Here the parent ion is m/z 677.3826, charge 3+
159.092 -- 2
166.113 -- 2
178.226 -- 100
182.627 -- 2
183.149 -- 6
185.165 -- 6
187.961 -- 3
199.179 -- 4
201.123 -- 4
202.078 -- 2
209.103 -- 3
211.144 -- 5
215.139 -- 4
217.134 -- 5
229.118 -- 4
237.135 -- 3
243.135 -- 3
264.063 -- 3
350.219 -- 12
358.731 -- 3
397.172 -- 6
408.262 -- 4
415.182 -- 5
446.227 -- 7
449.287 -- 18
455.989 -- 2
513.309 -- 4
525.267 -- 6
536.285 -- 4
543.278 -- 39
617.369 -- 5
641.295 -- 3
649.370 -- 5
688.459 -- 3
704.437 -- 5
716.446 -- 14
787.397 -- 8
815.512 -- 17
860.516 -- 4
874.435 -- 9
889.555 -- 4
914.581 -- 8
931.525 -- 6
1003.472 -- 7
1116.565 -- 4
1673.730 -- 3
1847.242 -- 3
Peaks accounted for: 446.227 (y4), 543.278 (y5), 787.397 (y7), 874.435 (y8), 1003.472 (y9), 1116.565 (y10), 350.219 (b3), 449.287 (b4), 617.369 (b6), 716.446 (b7), 358.731 (b7²⁺), 815.512 (b8), 408.262 (b8²⁺), 914.581 (b9), 525.267 (y5-H2O), 185.165 (a2), 215.139 (int. IE-CO), 237.135 (int. VH), 243.135 (int. IE), 397.172 (int. PPSD), 641.295 (int. PFPPSD)
Potential peptides:
1. IVHVPAVVVIESPFPPSDK - 99%
Mods: none; Calculated monoisotopic mass: 2029.1248 Da; Mass error: +0.6 ppm; Matched intensity: 49%

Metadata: Sampled organism(s): Arabidopsis thaliana. The study asks whether the Arabidopsis histone chaperone ASF1 works with the HIRA (H3.3) or CAF-1 (H3.1) deposition pathway. Immunoprecipitation-mass spectrometry of tagged ASF1A and ASF1B from inflorescences identified interacting proteins, alongside genetic, chromatin and transcriptomic analyses of asf1 mutants. Conditions of this sample: strain: Col-0; method: IP-MS, 140 min gradient, Orbitrap. The enzyme used for digestion was trypsin. These are HCD spectra.